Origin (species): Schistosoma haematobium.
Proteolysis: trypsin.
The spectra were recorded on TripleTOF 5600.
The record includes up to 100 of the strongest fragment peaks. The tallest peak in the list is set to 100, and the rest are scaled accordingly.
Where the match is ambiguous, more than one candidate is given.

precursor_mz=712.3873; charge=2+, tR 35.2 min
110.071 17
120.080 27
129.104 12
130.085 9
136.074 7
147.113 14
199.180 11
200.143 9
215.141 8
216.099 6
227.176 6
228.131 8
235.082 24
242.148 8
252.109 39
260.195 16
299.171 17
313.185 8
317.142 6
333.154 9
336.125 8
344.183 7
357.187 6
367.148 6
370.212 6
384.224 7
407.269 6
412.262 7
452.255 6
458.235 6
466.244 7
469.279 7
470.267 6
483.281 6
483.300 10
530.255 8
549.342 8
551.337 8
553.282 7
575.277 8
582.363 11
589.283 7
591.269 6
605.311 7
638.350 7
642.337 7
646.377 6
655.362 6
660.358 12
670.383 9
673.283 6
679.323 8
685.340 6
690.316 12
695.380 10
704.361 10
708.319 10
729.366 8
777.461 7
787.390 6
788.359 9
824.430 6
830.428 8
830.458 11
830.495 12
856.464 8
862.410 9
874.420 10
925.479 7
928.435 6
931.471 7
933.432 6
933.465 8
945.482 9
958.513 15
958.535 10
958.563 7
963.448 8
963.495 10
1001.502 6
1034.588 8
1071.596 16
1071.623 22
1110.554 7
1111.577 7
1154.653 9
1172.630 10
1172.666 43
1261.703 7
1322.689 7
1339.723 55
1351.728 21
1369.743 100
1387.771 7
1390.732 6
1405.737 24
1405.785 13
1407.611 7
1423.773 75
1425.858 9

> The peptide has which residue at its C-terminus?
R = arginine.

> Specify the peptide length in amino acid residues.
A total of 11 residues.

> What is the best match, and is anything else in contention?
NHTIQGIWIWR
How sure: very high
Other candidates: n/a

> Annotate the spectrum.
[(660.358, "y4"), (830.458, "y6"), (958.535, "y7"), (1071.623, "y8"), (1172.666, "y9"), (655.362, "y10(2+)"), (252.109, "b2"), (466.244, "b4"), (1154.653, "y9-18"), (235.082, "b2-17"), (336.125, "b3-17"), (933.465, "b8-17"), (1423.773, "p"), (110.071, "H immonium")]

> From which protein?
Elongation factor 1-gamma (EEF1G, A0A922LUW1), residues 78 to 88 (shared; other genes: 1).

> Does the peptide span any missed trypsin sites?
The peptide contains none.